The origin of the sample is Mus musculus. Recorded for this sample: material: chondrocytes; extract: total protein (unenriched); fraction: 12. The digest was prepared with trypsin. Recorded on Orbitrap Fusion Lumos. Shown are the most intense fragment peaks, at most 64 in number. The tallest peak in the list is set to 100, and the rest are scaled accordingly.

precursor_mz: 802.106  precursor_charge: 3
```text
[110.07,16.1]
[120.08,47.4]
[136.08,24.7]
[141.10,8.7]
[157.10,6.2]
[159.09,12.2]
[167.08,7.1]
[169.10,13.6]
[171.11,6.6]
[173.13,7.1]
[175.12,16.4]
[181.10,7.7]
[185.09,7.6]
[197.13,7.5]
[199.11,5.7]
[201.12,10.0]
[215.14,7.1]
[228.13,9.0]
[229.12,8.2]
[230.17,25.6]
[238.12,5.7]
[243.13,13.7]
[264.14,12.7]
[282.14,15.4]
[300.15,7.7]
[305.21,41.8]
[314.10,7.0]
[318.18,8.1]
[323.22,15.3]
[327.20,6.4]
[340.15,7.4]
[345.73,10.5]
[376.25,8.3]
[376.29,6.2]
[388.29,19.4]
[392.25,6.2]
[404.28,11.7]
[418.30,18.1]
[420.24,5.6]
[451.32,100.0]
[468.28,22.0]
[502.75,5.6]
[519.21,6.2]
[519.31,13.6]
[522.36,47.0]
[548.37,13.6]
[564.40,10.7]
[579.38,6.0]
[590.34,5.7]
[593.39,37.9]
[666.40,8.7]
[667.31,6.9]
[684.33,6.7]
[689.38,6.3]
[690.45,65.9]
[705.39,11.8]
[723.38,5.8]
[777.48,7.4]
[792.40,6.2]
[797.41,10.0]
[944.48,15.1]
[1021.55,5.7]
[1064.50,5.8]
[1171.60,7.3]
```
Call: LAGGNDVGIFVAGVLEDSPAAK(+304.21) [good]
Bond coverage: 10 of 21 | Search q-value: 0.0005 | Source protein: Tight junction protein 1 (Tjp1, P39447) | Taxon: Mus musculus
Assigned peaks: 451.32 y1; 690.45 y4; 120.08 imm F; 522.36 y2; 305.21 whole tag; 593.39 y3; 944.48 b10; 243.13 int(LE); 169.10 int(PA); 345.73 y4 2+; 797.41 b9; 228.13 int(VAG); 141.10 int(PA-CO); 185.09 int(SP); 777.48 y5; 1171.60 b13; 215.14 int(LE-CO); 167.08 int(SP-H2O); 667.31 b8-NH3; 684.33 b8; 171.11 int(GI); 327.20 int(VAGV); 157.10 int(VG); 1021.55 y7